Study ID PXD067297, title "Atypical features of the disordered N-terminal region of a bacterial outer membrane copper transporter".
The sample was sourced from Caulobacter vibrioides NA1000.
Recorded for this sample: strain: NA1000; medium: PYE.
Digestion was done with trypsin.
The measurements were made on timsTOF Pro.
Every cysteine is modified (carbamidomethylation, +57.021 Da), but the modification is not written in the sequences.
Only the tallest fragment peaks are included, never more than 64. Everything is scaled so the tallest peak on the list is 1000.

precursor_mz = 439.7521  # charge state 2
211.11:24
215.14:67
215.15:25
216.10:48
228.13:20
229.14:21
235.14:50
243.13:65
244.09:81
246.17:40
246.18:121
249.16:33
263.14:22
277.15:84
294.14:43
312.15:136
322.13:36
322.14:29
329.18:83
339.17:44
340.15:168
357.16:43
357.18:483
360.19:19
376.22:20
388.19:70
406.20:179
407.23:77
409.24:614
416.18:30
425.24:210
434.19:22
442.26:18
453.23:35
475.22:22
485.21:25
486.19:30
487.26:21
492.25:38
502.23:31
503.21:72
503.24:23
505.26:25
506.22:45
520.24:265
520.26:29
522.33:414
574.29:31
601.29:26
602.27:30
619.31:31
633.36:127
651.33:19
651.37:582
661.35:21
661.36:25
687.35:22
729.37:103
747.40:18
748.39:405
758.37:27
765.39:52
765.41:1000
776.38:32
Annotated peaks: 211.11 b2-NH3; 216.10 int NE-CO; 228.13 b2; 235.14 int YV-CO; 244.09 int NE; 246.18 y2; 249.16 int IY-CO; 263.14 int YV; 277.15 int IY; 329.18 a3; 339.17 b3-H2O; 340.15 b3-NH3; 357.18 b3; 388.19 int EIY-H2O; 406.20 int EIY; 409.24 y3; 453.23 b4-NH3; 505.26 int EIYV; 520.24 int NEIY; 522.33 y4; 633.36 y5-H2O; 651.37 y5; 747.40 y6-H2O; 748.39 y6-NH3; 765.41 y6
Sequence: LNEIYVK
Posterior probability: 99%
Theoretical neutral mass: 877.4909 Da
Share of listed intensity explained: 75%
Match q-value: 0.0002
Observed mass: 877.490 Da